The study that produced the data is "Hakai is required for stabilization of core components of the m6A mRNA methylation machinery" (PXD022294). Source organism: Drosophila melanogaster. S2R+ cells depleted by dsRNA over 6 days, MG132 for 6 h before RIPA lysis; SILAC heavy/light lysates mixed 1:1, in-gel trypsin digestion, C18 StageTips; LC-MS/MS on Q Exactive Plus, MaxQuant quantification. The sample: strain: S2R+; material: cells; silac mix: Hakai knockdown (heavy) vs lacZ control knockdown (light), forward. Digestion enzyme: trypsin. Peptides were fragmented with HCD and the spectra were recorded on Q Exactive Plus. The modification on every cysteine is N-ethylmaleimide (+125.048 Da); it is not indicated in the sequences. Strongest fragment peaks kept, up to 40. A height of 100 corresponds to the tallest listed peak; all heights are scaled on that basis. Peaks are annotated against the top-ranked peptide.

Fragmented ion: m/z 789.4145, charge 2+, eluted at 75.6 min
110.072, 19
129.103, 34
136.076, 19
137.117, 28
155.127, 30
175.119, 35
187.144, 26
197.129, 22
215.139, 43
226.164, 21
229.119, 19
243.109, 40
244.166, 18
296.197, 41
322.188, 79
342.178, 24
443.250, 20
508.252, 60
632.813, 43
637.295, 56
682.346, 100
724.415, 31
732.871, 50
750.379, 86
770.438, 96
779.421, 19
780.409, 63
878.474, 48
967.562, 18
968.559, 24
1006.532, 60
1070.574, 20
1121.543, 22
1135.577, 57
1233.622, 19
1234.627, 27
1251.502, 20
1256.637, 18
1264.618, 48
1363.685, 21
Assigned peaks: y1 +R = 175.12, y2 +F = 322.19, y4 +GE = 508.25, y5 +E = 637.30, y6 +L = 750.38, y7 +K = 878.47, y8 +Q = 1006.53, y9 +E = 1135.58, y10 +E = 1264.62, y10^2 = 632.81, y11 +V = 1363.69, y11^2 = 682.35, y12^2 +T = 732.87, b2 +LT = 215.14, b4 +VE = 443.25, b9 = 1070.57, b11 +GE = 1256.64, b2-18 = 197.13, b3-18 = 296.20, a2 = 187.14, precursor-18^2 = 780.41, internal VE = 229.12
Ranking:
1) LTVEEQKLEGEFR - secure, 99%
PTMs: none
Calculated monoisotopic mass: 1576.8097 Da
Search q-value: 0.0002
Protein: ATP-binding cassette sub-family D member 3 (Abcd3, Q9VWC8)
Protein's organism: Drosophila melanogaster
Precursor neutral mass: 1576.814 Da
Order not fixed by the main ion series: G10-E11